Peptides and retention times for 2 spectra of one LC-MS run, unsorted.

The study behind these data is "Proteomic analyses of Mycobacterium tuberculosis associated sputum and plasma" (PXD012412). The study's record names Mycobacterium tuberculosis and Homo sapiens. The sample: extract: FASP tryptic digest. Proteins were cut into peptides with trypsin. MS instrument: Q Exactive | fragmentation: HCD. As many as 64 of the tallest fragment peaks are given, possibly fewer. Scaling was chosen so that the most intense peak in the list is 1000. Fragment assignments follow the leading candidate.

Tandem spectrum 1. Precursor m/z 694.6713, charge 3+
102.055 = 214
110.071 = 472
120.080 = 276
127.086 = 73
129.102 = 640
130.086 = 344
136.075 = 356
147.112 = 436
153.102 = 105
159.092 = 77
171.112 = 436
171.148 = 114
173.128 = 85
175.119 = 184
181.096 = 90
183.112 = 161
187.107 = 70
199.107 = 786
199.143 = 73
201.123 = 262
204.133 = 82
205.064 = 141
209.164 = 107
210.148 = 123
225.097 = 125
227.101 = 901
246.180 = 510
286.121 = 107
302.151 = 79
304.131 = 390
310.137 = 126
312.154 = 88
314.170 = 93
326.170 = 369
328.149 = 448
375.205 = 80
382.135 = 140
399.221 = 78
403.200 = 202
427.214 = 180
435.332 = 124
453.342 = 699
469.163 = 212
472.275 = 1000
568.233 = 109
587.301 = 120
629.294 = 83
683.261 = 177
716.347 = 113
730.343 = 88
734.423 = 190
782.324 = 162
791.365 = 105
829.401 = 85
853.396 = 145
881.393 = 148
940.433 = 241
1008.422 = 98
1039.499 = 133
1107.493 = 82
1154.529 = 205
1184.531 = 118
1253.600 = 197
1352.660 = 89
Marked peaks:
102.055 → immonium E
110.071 → immonium H
129.102 → y1-H2O
130.086 → y1-NH3
147.112 → y1
171.112 → a2
171.148 → int. VV-CO
173.128 → int. VT-CO
181.096 → b2-H2O
183.112 → int. VT-H2O
187.107 → int. VS
199.107 → b2
199.143 → int. VV
201.123 → int. VT
205.064 → int. TC
225.097 → int. SH
227.101 → int. PE
246.180 → y2
286.121 → int. VTC-H2O
302.151 → int. CVV
304.131 → int. VTC
310.137 → b3-H2O
314.170 → int. VVD
326.170 → int. PEV
328.149 → b3
382.135 → int. HED
399.221 → a4
403.200 → int. VTCV
427.214 → b4
469.163 → int. SHED
472.275 → y4
587.301 → y5
629.294 → int. PEVTCV
716.347 → y6
730.343 → b7
829.401 → b8
853.396 → y7
940.433 → y8
1039.499 → y9
1154.529 → y10
1253.600 → y11
1352.660 → y12
Possible identities:
  TPEVTCVVVDVSHEDPEVK (99%)
RT (min): 71.3

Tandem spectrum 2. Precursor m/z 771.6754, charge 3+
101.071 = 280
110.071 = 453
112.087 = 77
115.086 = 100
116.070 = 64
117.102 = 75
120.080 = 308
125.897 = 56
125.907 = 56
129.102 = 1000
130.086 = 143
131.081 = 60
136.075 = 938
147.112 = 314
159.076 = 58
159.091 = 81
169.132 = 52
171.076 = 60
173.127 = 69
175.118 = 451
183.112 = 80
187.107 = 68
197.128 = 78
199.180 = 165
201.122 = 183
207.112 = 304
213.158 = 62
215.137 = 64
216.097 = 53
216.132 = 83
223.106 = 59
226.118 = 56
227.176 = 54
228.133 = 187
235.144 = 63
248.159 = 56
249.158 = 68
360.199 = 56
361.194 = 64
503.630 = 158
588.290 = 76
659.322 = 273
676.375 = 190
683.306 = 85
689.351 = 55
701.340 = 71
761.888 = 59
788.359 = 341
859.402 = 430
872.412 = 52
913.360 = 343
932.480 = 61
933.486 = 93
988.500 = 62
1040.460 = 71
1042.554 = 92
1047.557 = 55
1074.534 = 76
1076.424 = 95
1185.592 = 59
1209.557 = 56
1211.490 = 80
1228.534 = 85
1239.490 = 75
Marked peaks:
110.071 → immonium H
112.087 → immonium R-NH3
120.080 → immonium F
136.075 → immonium Y
175.118 → y1
207.112 → a2
216.132 → int. SK
226.118 → y3^2
588.290 → y4
659.322 → y5
788.359 → y6
859.402 → y7
913.360 → b7
1074.534 → y9
1076.424 → b8
1211.490 → a9
1239.490 → b9
Possible identities:
  SFEDRYDYYSKAEAHFER (99%)
RT (min): 64.7